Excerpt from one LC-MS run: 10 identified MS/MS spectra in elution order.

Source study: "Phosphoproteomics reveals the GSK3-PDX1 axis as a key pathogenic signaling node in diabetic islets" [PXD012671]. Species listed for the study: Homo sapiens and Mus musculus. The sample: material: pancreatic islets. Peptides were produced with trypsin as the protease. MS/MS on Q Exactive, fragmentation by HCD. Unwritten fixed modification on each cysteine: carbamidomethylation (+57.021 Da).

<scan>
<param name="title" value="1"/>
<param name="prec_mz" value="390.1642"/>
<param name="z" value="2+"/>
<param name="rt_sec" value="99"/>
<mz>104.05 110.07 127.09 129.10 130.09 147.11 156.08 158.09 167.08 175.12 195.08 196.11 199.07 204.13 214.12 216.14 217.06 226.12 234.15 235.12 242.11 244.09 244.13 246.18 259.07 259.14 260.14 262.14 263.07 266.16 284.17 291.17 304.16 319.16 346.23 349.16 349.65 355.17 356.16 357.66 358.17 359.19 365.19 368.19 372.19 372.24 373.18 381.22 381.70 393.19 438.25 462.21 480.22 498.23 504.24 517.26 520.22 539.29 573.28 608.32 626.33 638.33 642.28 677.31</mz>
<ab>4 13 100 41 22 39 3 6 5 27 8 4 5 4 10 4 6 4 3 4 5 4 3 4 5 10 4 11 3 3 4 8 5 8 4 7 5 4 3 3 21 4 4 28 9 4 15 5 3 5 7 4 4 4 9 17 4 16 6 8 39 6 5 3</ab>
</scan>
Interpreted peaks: 147.11 -> y1 +K, 234.15 -> y2 +S, 291.17 -> y3 +G, 517.26 -> y5 +PE, 259.14 -> y5^2, 263.07 -> b2 +M[Oxidation]D, 129.10 -> y1-18, 130.09 -> y1-17, 199.07 -> b2-64, 358.17 -> precursor-64^2, 104.05 -> immonium M
Best candidate: M[Oxidation]DPEGSK (highly likely, 95%)
PTMs: oxidation on M1
Explained intensity: 27%
From protein: Glyoxalase domain-containing protein 4 (GLOD4, Q9HC38)
Species: Homo sapiens

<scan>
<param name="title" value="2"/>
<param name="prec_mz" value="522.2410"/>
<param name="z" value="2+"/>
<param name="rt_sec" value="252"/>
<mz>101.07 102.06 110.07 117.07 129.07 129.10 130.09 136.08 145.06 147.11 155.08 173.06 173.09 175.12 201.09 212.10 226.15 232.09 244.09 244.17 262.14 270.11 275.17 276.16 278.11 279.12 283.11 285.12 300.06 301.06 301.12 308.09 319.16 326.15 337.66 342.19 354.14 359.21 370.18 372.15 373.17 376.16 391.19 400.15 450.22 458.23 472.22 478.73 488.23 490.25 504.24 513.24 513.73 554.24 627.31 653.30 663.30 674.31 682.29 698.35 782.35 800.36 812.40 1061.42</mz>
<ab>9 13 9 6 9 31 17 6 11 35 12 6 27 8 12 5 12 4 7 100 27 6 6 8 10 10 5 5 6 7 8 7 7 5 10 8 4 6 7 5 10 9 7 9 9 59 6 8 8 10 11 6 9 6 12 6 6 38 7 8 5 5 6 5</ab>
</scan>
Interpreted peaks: 147.11 -> y1 +K, 262.14 -> y2 +D, 391.19 -> y3 +E, 490.25 -> y4 +V, 627.31 -> y5 +H, 698.35 -> y6 +A, 812.40 -> y7 +N, 450.22 -> y8^2 +S, 478.73 -> y9^2 +G, 145.06 -> b2 +SG, 232.09 -> b3 +S, 554.24 -> b6 +NAH, 653.30 -> b7 +V, 782.35 -> b8 +E, 129.10 -> y1-18, 130.09 -> y1-17, 373.17 -> y3-18, 400.15 -> b5-17, 117.07 -> a2, 513.24 -> precursor-18^2, 513.73 -> precursor-17^2, 102.06 -> immonium E, 110.07 -> immonium H
Best candidate: SGSNAHVEDK (almost certain, 99%)
PTMs: none
Explained intensity: 35%
From protein: Unconventional myosin-Vc (MYO5C, Q9NQX4)
Species: Homo sapiens

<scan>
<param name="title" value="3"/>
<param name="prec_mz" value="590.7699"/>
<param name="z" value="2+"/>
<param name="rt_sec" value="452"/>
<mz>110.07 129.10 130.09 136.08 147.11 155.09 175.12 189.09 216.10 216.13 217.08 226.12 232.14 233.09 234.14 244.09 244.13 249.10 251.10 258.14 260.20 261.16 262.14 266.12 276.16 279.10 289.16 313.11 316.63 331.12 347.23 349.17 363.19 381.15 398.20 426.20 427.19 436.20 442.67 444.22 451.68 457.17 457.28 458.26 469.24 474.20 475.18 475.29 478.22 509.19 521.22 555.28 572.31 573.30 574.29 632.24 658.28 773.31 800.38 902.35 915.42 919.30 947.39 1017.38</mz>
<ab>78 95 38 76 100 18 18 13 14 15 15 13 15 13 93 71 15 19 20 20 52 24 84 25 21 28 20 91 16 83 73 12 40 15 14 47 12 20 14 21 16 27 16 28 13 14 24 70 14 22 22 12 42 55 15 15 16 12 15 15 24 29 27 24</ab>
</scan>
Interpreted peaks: 147.11 -> y1 +K, 234.14 -> y2 +S, 349.17 -> y3 +D, 436.20 -> y4 +S, 800.38 -> y7 +HNL, 915.42 -> y8 +D, 266.12 -> b2 +HQ, 381.15 -> b3 +D, 632.24 -> b5 +HN, 316.63 -> b5^2, 947.39 -> b8 +LSD, 474.20 -> b8^2, 129.10 -> y1-18, 130.09 -> y1-17, 216.13 -> y2-18, 249.10 -> b2-17, 110.07 -> immonium H
Best candidate: HQDHNLSDSK (almost certain, 99%)
PTMs: none
Explained intensity: 30%
From protein: Cordon-bleu protein-like 1 (COBLL1, Q53SF7)
Species: Homo sapiens

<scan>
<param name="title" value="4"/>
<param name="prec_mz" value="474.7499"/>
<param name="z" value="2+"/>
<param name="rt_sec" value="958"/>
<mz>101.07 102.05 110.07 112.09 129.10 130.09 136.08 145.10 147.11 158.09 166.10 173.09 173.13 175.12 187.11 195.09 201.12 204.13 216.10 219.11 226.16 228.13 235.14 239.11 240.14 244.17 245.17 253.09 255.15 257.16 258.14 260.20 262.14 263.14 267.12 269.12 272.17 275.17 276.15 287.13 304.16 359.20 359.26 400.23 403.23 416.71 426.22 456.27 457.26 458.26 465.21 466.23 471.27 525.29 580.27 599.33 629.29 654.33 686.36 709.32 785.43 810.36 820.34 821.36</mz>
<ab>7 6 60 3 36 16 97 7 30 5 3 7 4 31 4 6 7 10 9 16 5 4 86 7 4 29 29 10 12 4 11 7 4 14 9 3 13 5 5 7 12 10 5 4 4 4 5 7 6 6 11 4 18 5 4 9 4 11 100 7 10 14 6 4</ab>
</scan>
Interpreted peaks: 175.12 -> y1 +R, 272.17 -> y2 +P, 400.23 -> y3 +Q, 471.27 -> y4 +A, 599.33 -> y5 +Q, 686.36 -> y6 +S, 785.43 -> y7 +V, 263.14 -> b2 +YV, 158.09 -> y1-17, 255.15 -> y2-17, 235.14 -> a2, 187.11 -> int VS, 216.10 -> int SQ, 269.12 -> int SQA-18, 287.13 -> int SQA, 101.07 -> immonium Q, 112.09 -> immonium R-17, 136.08 -> immonium Y
Best candidate: YVSQAQPR (almost certain, 99%)
PTMs: none
Explained intensity: 48%
From protein: Urocortin-3 (UCN3, Q969E3)
Species: Homo sapiens

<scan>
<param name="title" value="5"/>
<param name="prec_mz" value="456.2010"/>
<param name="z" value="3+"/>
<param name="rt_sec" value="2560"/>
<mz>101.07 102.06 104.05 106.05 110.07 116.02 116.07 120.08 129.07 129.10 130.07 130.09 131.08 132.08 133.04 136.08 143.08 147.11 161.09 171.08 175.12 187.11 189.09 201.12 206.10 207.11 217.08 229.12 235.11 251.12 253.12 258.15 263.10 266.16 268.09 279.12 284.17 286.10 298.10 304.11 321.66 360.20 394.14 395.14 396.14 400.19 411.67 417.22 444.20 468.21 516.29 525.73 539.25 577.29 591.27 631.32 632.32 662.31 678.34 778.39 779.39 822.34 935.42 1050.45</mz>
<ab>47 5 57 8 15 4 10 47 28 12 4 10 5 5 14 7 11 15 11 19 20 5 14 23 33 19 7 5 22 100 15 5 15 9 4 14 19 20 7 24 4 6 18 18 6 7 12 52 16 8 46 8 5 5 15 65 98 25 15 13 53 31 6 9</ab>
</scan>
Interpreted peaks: 147.11 -> y1 +K, 284.17 -> y2 +H, 444.20 -> y3 +C, 591.27 -> y4 +F, 662.31 -> y5 +A, 822.34 -> y6 +C, 411.67 -> y6^2, 935.42 -> y7 +I, 1050.45 -> y8 +D, 525.73 -> y8^2, 129.07 -> b2 +GA, 129.10 -> y1-18, 130.09 -> y1-17, 266.16 -> y2-18, 101.07 -> a2, 286.10 -> int STD-18, 304.11 -> int STD, 110.07 -> immonium H, 120.08 -> immonium F, 133.04 -> immonium C(cam)
Best candidate: GASTDICAFCHK (almost certain, 99%)
PTMs: only the fixed ones
Explained intensity: 30%
From protein: Filamin-binding LIM protein 1 (FBLIM1, Q8WUP2)
Species: Homo sapiens

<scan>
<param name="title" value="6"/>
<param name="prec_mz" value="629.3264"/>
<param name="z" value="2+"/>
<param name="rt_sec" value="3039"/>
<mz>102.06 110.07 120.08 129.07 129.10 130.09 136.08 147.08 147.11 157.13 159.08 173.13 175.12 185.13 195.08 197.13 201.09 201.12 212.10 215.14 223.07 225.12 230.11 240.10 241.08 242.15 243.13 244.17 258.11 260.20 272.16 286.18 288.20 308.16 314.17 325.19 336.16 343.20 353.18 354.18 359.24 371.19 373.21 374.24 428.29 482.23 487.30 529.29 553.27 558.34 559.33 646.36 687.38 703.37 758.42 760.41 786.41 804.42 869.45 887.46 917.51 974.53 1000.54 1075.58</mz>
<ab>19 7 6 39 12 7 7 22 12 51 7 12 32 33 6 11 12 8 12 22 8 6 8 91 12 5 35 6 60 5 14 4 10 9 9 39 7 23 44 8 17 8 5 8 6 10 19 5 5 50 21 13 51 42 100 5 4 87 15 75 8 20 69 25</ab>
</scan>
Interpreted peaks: 175.12 -> y1 +R, 288.20 -> y2 +L, 359.24 -> y3 +A, 487.30 -> y4 +Q, 558.34 -> y5 +A, 687.38 -> y6 +E, 758.42 -> y7 +A, 887.46 -> y8 +E, 1000.54 -> y9 +L, 258.11 -> b2 +EQ, 371.19 -> b3 +L, 869.45 -> y8-18, 240.10 -> b2-18, 241.08 -> b2-17, 353.18 -> b3-18, 482.23 -> b4-18, 553.27 -> b5-18, 102.06 -> a1, 230.11 -> a2, 343.20 -> a3, 157.13 -> int AL-28, 185.13 -> int AL, 201.09 -> int EA, 215.14 -> int LE-28, 225.12 -> int LE-18, 242.15 -> int QL, 243.13 -> int LE, 314.17 -> int LEA
Best candidate: EQLEAEAQALR (almost certain, 99%)
PTMs: none
Explained intensity: 63%
From protein: Pre-B-cell leukemia transcription factor-interacting protein 1 (PBXIP1, Q96AQ6)
Species: Homo sapiens

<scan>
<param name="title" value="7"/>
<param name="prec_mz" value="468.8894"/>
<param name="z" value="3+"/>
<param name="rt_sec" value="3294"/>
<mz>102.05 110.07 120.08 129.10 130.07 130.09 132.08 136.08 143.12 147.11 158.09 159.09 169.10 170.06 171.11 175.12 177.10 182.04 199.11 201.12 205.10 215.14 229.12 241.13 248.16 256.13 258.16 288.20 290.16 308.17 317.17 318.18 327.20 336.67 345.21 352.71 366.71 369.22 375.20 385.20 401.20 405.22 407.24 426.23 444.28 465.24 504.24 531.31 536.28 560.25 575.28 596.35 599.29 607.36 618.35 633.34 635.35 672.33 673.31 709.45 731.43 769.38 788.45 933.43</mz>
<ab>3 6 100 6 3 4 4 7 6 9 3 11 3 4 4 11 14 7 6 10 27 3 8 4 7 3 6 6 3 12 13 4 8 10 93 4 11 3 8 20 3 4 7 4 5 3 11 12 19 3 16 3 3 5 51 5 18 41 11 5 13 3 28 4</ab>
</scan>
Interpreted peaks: 147.11 -> y1 +K, 933.43 -> y7, 560.25 -> y8^2 +W, 129.10 -> y1-18, 130.09 -> y1-17, 672.33 -> y5-18, 673.31 -> y5-17, 336.67 -> y5-18^2, 401.20 -> y6-17^2, 258.16 -> a2, 102.05 -> immonium E, 159.09 -> immonium W
Best candidate: WVWDQEEERK (highly likely, 90%)
PTMs: none
Explained intensity: 15%
From protein: LIM domain only protein 7 (LMO7, Q8WWI1)
Species: Homo sapiens
Likely co-fragmented peptide: GIHVEVPPAEAER, 3+, precursor 468.58. Ions: 171.11 -> b2, 175.12 -> y1, 308.17 -> b3, 375.20 -> y3, 407.24 -> b4, 504.24 -> y4, 536.28 -> b5, 575.28 -> y5, 635.35 -> b6, 769.38 -> y7

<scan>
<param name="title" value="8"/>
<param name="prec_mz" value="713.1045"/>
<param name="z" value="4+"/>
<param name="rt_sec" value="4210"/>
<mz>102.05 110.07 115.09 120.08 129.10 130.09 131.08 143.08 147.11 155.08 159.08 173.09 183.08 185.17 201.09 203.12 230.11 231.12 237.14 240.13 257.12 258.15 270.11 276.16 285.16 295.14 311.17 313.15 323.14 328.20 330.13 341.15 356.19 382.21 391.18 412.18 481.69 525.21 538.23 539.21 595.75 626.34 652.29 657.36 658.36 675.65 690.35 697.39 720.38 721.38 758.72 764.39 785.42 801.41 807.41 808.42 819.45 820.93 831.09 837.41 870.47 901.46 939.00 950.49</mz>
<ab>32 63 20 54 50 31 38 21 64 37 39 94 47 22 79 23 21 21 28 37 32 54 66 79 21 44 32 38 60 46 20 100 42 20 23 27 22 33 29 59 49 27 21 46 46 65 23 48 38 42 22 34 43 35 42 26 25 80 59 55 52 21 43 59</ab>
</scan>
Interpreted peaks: 147.11 -> y1 +K, 276.16 -> y2 +E, 391.18 -> y3 +D, 785.42 -> y15^2, 820.93 -> y16^2 +A, 870.47 -> y17^2 +V, 939.00 -> y18^2 +H, 626.34 -> y18^3, 721.38 -> y21^3 +ADV, 764.39 -> y22^3 +E, 807.41 -> y23^3 +E, 831.09 -> y24^3 +A, 201.09 -> b2 +EA, 129.10 -> y1-18, 130.09 -> y1-17, 258.15 -> y2-18, 183.08 -> b2-18, 270.11 -> b3-18, 341.15 -> b4-18, 412.18 -> b5-18, 102.05 -> a1, 173.09 -> a2, 115.09 -> int AA-28, 131.08 -> int AS-28, 143.08 -> int AA, 155.08 -> int PG, 159.08 -> int AS, 230.11 -> int ASA, 237.14 -> int VH, 330.13 -> int AEE, 356.19 -> int NAGL, 110.07 -> immonium H
Best candidate: EASAAEEADVHVAVVVRPGNAGLTDDEK (highly likely, 90%)
PTMs: none
Explained intensity: 56%

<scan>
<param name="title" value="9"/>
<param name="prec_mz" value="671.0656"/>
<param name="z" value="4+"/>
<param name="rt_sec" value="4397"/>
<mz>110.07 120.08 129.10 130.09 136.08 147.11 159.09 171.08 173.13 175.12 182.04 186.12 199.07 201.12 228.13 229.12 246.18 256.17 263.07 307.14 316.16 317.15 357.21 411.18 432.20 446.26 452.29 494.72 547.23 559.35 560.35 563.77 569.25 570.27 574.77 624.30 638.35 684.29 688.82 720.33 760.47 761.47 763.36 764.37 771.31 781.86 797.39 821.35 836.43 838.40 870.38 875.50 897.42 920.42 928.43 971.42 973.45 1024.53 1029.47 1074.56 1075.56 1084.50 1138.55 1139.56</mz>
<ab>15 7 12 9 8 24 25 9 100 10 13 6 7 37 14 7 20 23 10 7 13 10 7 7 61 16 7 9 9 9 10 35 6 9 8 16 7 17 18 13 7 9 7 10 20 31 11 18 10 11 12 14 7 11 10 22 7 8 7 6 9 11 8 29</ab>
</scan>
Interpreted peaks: 175.12 -> y1 +R, 432.20 -> y3 +PC, 547.23 -> y4 +D, 684.29 -> y5 +H, 821.35 -> y6 +H, 411.18 -> y6^2, 920.42 -> y7 +V, 574.77 -> y9^2 +EV, 624.30 -> y10^2 +V, 688.82 -> y11^2 +E, 781.86 -> y12^2 +W, 838.40 -> y13^2 +L, 199.07 -> b2-17, 110.07 -> immonium H, 159.09 -> immonium W
Best candidate: QSATSATSSNALWEVEVVHHDPCR (highly likely, 90%)
PTMs: only the fixed ones
Explained intensity: 28%

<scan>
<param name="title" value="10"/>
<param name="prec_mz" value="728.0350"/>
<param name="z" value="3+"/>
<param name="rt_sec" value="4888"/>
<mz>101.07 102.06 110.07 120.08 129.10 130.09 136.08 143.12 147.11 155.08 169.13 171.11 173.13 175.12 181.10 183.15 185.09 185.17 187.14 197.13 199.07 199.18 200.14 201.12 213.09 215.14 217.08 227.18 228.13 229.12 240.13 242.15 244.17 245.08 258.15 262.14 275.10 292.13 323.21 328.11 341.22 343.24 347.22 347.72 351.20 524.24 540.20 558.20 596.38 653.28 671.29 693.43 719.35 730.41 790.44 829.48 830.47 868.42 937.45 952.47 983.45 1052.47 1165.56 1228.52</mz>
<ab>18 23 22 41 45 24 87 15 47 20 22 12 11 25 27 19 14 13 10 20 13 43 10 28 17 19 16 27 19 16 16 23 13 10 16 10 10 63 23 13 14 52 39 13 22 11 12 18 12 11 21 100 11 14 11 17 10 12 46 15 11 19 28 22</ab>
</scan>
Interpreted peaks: 147.11 -> y1 +K, 343.24 -> y3 +PV, 596.38 -> y6 +GPV, 693.43 -> y7 +P, 347.22 -> y7^2, 217.08 -> b2 +ES, 129.10 -> y1-18, 130.09 -> y1-17, 199.07 -> b2-18, 328.11 -> b3-18, 558.20 -> b5-18, 671.29 -> b6-18, 102.06 -> a1, 351.20 -> int VPGP, 101.07 -> immonium Q
Best candidate: ESEETIIQTDEDVPGPVPVK (highly likely, 90%)
PTMs: none
Explained intensity: 32%